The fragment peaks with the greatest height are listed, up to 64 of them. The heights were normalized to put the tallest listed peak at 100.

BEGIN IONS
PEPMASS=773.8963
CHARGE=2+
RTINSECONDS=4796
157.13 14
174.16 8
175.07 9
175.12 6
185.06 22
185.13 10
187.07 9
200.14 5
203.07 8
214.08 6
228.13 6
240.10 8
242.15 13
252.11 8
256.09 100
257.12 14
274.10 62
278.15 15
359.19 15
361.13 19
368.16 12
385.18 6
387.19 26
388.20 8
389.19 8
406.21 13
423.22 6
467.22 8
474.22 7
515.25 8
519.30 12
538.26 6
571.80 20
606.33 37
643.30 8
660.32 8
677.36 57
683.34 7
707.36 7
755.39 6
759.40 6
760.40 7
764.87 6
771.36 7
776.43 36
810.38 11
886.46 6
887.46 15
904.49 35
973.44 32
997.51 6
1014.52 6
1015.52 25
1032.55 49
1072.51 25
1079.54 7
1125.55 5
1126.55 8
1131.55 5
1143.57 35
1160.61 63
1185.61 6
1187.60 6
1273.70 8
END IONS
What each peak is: 256.09: b3-H2O, 1160.61: y10, 274.10: b3, 677.36: y6, 1032.55: y9, 606.33: y5, 776.43: y7, 1143.57: y10-NH3, 904.49: y8, 387.19: b4, 1015.52: y9-NH3, 185.06: b2-H2O, 571.80: y10-H2O(2+), 359.19: a4, 278.15: y2, 887.46: y8-NH3, 157.13: int(AI-CO), 257.12: int(QQ), 406.21: y3, 242.15: int(IQ), 519.30: y4, 185.13: int(AI), 175.07: a2, 1273.70: y11, 643.30: b6, 389.19: y3-NH3, 203.07: b2, 515.25: b5, 771.36: b7, 759.40: y7-NH3, 385.18: int(QQQ), 228.13: int(QV), 200.14: int(QV-CO)
Top hit: DSAIQQQVASLQMK
Estimated probability: 0.99
Alternatives: none found
Formula: C64H111N19O23S
Share of listed intensity explained: 74%
Backbone bonds with an ion: 11 of 13
Order not shown by the fragments: D1-S2, M13-K14

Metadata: Taxon: Cricetulus griseus. Cells were lysed in RIPA buffer with sonication, then digested with trypsin by semi-automated SP3. Peptides were separated by nano C18 reversed-phase LC with a 150 min gradient and analysed by Orbitrap DDA (top 20 HCD) in positive mode. Digested with trypsin. The measurements used Orbitrap Eclipse as the mass spectrometer and HCD for fragmentation.